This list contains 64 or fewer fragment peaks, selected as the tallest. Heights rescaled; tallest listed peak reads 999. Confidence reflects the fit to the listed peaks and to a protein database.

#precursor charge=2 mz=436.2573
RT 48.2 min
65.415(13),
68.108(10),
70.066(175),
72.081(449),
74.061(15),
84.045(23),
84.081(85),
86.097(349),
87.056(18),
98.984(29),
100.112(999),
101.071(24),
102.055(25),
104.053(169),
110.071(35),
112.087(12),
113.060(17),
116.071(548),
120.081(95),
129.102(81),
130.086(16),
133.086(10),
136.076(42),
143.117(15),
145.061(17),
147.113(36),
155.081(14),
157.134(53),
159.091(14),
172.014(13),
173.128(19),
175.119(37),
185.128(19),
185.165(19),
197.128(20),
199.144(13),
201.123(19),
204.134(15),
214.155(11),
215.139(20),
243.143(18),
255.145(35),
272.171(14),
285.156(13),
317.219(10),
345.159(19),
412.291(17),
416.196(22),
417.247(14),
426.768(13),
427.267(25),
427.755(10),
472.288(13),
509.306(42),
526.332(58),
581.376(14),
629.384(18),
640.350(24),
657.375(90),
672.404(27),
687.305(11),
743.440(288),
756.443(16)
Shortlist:
1. KLAVNMVP	probable, 95%
Modified residues: none
Chemical formula: C39H70N10O10S
Calculated mass: 870.4997 Da
Bond coverage: 4 of 7
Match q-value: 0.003
Precursor neutral mass: 870.500 Da
Termini: one end was not made by the enzyme
Order taken from the database: K1-V4
Assigned peaks: y(1) = 116.071; y(2) = 215.139; b(4) = 412.291; b(5) = 526.332; b(6) = 657.375; b(7) = 756.443; y(2)-H2O = 197.128; b(5)-NH3 = 509.306; b(6)-NH3 = 640.350; a(6) = 629.384; int. LA-CO = 157.134; int. LA = 185.128; int. AVN = 285.156; int. VNM = 345.159; int. AVNM = 416.196; P immonium = 70.066; V immonium = 72.081; K-NH3 immonium = 84.081; L/I immonium = 86.097; N immonium = 87.056; M immonium = 104.053

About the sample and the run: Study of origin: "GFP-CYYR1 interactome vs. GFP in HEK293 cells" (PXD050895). The sample derives from Homo sapiens. Digested with trypsin. Run on Q Exactive HF-X, fragmented with HCD.